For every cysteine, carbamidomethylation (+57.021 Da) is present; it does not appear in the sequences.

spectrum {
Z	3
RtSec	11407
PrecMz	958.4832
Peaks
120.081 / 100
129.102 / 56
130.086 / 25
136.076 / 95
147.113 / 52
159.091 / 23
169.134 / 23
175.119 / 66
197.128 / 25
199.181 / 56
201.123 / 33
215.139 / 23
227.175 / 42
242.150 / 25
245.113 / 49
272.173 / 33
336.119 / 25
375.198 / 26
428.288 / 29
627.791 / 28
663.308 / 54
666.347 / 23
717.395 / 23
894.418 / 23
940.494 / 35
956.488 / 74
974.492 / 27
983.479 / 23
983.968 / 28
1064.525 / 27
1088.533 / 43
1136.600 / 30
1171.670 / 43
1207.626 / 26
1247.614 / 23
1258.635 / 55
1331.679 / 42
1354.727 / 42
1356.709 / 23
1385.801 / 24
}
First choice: SISHYHETLGEALQ(deam)GVELEFSGLDIK
Posterior probability: 0.35
Also possible: SISHYHETLGEALQGVELEFSGLDIK with an M+1 precursor (confidence 0.20)
Deamidation and a 13C precursor both add about 1 Da.
Fragment ions, taking the likeliest candidate: F immonium 120.081; y1-H2O+ 129.102; y1-NH3+ 130.086; Y immonium 136.076; y1+ 147.113; b2+ 201.123; b11++ 627.791; b12++ 663.308; b18++ 983.479

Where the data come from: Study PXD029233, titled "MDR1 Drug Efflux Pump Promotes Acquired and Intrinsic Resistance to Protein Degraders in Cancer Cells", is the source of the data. The specimen is from Homo sapiens. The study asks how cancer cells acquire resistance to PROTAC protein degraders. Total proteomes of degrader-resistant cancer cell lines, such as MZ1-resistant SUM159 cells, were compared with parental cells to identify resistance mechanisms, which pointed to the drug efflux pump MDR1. Cells lysed in HEPES/4% SDS; LysC and trypsin digestion; C18 and PGC cleanup; label-free nanoLC on a 50 cm C18 column with a 305 min gradient; Q Exactive or Q Exactive Plus, top-15 data-dependent acquisition. Recorded for this sample: strain: SUM159; material: cancer cells; resistance: MZ1-resistant; extract: total proteome. The protein sample was treated with trypsin for digestion. The fragments were produced by HCD.